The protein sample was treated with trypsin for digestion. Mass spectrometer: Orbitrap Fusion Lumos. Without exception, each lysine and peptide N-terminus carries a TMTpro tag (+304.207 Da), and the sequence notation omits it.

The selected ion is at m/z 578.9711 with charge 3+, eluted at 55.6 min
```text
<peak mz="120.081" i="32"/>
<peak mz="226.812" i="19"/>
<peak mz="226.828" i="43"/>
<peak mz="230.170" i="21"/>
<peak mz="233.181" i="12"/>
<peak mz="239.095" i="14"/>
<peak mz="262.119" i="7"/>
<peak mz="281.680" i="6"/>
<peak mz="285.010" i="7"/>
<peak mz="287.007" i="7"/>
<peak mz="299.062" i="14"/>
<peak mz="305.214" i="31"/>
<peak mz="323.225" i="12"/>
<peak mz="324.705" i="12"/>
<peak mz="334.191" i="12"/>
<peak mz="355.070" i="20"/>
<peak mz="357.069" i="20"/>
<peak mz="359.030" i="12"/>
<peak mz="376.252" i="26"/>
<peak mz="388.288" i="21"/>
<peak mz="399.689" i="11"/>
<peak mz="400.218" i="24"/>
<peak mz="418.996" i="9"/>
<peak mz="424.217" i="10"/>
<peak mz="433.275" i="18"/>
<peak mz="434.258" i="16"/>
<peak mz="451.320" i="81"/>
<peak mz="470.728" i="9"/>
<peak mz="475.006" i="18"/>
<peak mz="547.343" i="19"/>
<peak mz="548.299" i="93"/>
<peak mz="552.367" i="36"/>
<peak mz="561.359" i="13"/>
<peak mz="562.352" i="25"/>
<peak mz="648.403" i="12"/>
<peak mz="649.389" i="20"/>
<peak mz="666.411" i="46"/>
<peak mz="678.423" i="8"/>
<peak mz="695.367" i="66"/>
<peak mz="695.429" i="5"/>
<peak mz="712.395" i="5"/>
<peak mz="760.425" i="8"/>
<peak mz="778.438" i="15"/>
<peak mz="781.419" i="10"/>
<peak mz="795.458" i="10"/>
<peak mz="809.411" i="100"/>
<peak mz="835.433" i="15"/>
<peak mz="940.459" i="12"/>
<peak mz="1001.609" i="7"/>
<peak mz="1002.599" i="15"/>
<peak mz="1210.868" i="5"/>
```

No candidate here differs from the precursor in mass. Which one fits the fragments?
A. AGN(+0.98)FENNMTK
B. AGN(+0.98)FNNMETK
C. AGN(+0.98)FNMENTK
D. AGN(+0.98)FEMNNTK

Answer: C, AGN(+0.98)FNMENTK. Ion matches (b and y): 6 for A, 7 for B, 10 for C and 7 for D.

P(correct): 0.95
Fragment annotation:
- 120.081: imm(F)
- 262.119: int FN
- 305.214: cleaved tag
- 324.705: y3-H2O 2+
- 376.252: b1
- 433.275: b2
- 451.320: y1
- 548.299: b3
- 552.367: y2
- 648.403: y3-H2O
- 649.389: y3-NH3
- 666.411: y3
- 695.367: b4
- 781.419: a5
- 795.458: y4
- 809.411: b5
- 940.459: b6